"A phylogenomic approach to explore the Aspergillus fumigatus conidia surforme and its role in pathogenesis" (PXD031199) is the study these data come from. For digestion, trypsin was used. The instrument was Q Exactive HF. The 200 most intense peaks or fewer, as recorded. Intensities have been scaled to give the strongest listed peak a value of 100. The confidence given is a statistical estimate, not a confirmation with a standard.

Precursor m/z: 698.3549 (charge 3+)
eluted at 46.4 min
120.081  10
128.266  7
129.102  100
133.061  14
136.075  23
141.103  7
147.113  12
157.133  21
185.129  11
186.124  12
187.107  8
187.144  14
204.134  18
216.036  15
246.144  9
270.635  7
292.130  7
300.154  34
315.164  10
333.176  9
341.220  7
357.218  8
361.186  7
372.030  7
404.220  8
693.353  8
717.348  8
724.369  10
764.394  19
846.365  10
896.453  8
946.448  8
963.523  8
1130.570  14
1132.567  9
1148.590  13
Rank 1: KLDSSADEVNAAKAAFAAEGK [99%]
Molecular formula: C89H145N25O33 | Calculated mass: 2092.0437 Da | Precursor error: -0.4 ppm | Bonds covered: 10 of 20 | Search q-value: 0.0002 | Observed mass: 2092.043 Da | Order taken from the database: K1-D3, S4-D7, E8-V9, N10-A11, A12-K13, A15-A17
Marked peaks: 129.102 = y1-H2O, 764.394 = y8, 204.134 = y2, 1148.590 = y12, 147.113 = y1, 186.124 = y2-H2O, 120.081 = Imm-F, 315.164 = y3-H2O, 333.176 = y3, 717.348 = b7, 693.353 = y7, 187.107 = y2-NH3, 404.220 = y4, 963.523 = y10, 357.218 = b3, 361.186 = int. AAFA